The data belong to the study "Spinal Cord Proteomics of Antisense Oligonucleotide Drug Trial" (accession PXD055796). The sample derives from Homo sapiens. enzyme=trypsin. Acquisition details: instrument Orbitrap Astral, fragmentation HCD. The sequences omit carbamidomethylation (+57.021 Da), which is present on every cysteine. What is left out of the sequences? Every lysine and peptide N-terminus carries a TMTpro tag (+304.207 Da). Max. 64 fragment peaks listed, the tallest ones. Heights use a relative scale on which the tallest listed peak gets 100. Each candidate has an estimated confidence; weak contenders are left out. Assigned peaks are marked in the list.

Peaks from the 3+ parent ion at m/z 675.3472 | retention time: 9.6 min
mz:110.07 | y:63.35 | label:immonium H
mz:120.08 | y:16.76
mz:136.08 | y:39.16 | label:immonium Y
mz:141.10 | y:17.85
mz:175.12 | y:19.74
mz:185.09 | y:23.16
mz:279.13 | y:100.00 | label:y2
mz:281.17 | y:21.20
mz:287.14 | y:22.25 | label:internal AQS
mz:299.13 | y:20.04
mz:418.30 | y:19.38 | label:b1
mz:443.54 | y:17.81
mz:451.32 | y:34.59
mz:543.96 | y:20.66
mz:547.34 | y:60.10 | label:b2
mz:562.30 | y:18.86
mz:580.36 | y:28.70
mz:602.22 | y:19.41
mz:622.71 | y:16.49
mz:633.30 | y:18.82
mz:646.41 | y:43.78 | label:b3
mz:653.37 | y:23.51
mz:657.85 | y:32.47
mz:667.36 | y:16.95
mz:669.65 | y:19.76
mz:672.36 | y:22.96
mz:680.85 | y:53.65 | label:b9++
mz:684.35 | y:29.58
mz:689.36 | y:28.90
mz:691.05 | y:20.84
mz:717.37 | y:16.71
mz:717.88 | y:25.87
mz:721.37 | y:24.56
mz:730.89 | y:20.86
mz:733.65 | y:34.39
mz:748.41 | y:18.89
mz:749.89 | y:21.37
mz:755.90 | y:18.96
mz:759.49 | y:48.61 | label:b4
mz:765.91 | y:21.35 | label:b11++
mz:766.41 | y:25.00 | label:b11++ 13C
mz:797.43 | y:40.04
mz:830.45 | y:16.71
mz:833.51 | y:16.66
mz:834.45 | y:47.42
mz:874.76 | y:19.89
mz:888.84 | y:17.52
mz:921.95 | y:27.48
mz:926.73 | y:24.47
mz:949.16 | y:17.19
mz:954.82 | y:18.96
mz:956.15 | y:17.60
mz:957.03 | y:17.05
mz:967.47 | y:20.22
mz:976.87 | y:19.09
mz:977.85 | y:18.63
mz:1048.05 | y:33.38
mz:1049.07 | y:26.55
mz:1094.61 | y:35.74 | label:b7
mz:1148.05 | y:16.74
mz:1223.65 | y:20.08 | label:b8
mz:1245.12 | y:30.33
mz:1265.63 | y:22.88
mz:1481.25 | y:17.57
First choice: IEVLYGDEHVAQSPY
Chance of being right: 0.99
PTMs: only the fixed ones; Formula: C86[13C]7H139N19[15N]2O29; Theoretical neutral mass: 2023.0223 Da; Bond coverage: 9 of 14; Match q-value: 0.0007; Organism: Homo sapiens; Peptide ends: one end was not made by the enzyme; Order not fixed by the main ion series: Y5-D7, V10-A11, Q12-S13, P14-Y15